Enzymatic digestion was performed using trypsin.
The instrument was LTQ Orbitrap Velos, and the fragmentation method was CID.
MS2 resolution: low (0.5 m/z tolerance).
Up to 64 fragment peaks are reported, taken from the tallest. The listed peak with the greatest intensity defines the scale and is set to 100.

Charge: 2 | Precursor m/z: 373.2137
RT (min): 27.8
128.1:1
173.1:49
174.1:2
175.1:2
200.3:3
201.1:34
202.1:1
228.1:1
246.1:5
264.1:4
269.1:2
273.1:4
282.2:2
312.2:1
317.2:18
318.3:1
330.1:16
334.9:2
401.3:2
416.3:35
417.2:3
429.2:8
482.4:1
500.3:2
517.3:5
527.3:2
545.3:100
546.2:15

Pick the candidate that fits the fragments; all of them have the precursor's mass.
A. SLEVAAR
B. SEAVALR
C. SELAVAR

A, that is, SLEVAAR. b and y ions matched to peaks: 10 for A, 2 for B and 6 for C.

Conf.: 99%
Interpreted peaks:
* 246.1 = y2 +AR
* 317.2 = y3 +A
* 416.3 = y4 +V
* 545.3 = y5 +E
* 273.1 = y5^2
* 201.1 = b2 +SL
* 330.1 = b3 +E
* 429.2 = b4 +V
* 500.3 = b5 +A
* 264.1 = y5-H2O^2
* 173.1 = a2
* 417.2 = y4 13C
* 546.2 = y5 13C